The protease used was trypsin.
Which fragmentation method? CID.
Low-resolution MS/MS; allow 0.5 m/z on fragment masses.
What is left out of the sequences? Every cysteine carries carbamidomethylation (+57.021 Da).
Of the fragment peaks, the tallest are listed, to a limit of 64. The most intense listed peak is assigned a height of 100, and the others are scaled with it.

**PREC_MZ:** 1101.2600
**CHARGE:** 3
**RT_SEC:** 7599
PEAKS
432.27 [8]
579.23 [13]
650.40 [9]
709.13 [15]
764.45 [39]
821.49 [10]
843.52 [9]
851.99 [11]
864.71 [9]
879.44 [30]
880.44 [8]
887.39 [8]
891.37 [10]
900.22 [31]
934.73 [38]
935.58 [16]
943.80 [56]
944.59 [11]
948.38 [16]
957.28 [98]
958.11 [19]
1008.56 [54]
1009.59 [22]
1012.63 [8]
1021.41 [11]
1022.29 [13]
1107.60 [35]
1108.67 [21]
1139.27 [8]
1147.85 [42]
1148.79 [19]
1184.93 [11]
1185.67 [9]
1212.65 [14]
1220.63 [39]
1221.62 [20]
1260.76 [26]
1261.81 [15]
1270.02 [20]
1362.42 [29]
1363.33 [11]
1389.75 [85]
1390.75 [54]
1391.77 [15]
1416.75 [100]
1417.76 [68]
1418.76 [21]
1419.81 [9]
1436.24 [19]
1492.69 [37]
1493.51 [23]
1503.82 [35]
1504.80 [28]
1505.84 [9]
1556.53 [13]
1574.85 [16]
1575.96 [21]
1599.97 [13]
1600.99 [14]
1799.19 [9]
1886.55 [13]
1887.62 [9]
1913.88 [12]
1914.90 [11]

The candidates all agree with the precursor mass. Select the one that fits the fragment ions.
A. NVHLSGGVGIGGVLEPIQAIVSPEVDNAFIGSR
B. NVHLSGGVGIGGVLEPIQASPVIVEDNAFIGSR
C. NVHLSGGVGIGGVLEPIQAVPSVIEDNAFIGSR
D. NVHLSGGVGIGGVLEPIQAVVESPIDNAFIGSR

The peptide is NVHLSGGVGIGGVLEPIQASPVIVEDNAFIGSR (B). Tally of matched b and y ions: 28 for A, 32 for B, 28 for C and 26 for D.

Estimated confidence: very strong
Explained peaks:
| m/z | ion |
|---|---|
| 432.27 | y4 |
| 579.23 | y5 |
| 650.40 | y6 |
| 879.44 | y8 |
| 1008.56 | y9 |
| 1107.60 | y10 |
| 1220.63 | y11 |
| 1416.75 | y13 |
| 709.13 | y13 2+ |
| 1503.82 | y14 |
| 1574.85 | y15 |
| 851.99 | y16 2+ |
| 957.28 | y18 2+ |
| 1021.41 | y19 2+ |
| 1184.93 | y23 2+ |
| 821.49 | b9 |
| 1260.76 | b14 |
| 1389.75 | b15 |
| 1599.97 | b17 |
| 864.71 | b18 2+ |
| 900.22 | b19 2+ |
| 943.80 | b20 2+ |
| 1147.85 | b24 2+ |
| 1212.65 | b25 2+ |
| 1362.42 | b28 2+ |
| 1436.24 | b29 2+ |
| 1492.69 | b30 2+ |
| 1012.63 | y19-H2O 2+ |
| 764.45 | y7 or b8 |
| 934.73 | b20-H2O 2+ or b10 |
| 1270.02 | y25 2+ or b26 2+ |
| 880.44 | y8 M+1 |
| 1009.59 | y9 M+1 |
| 1108.67 | y10 M+1 |
| 1221.62 | y11 M+1 |
| 1261.81 | b14 M+1 |
| 1390.75 | b15 M+1 |
| 1417.76 | y13 M+1 |
| 1504.80 | y14 M+1 |
| 1600.99 | b17 M+1 |